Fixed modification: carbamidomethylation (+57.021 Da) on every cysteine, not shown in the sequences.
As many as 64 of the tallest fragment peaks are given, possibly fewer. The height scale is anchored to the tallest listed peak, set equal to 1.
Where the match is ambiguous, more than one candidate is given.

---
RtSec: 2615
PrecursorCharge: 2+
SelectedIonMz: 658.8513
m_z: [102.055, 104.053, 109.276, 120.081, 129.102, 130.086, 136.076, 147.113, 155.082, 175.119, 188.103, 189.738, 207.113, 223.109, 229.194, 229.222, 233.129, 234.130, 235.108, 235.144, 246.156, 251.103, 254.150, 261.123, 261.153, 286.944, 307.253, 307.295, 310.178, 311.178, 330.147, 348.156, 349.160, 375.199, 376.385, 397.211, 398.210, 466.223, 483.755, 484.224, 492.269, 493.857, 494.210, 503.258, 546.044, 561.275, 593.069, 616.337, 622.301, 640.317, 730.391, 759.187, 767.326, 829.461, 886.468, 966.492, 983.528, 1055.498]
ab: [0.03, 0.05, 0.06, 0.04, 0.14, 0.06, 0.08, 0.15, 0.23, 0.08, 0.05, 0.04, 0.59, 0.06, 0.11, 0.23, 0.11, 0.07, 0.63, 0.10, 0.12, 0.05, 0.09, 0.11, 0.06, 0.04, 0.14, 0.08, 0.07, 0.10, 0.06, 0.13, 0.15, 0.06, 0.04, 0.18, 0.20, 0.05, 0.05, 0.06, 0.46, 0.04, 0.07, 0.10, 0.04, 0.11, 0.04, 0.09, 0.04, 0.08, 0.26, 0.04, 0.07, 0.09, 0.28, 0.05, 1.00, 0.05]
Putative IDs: {"SFVPGVNLQEAR": "99%"}
Elemental formula: C58H93N17O18 | Calculated monoisotopic mass: 1315.6884 Da | Bond coverage: 10 of 11 | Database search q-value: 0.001 | Observed mass: 1315.688 Da
Peak annotations: y9 at 983.528; b2 at 235.108; a2 at 207.113; y9(2+) at 492.269; y8 at 886.468; y6 at 730.391; int. PG at 155.082; y2 at 246.156; y4 at 503.258; int. VPG at 254.150; y5 at 616.337; y7 at 829.461; y1 at 175.119; y3 at 375.199; y9-17(2+) at 483.755; y9-17 at 966.492; Imm-F at 120.081; Imm-E at 102.055

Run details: Species sampled: Ixodes ricinus. Recorded for this sample: material: whole tick protein extract (pooled ticks). Protease: trypsin. Fragmentation: HCD; instrument: Q Exactive HF.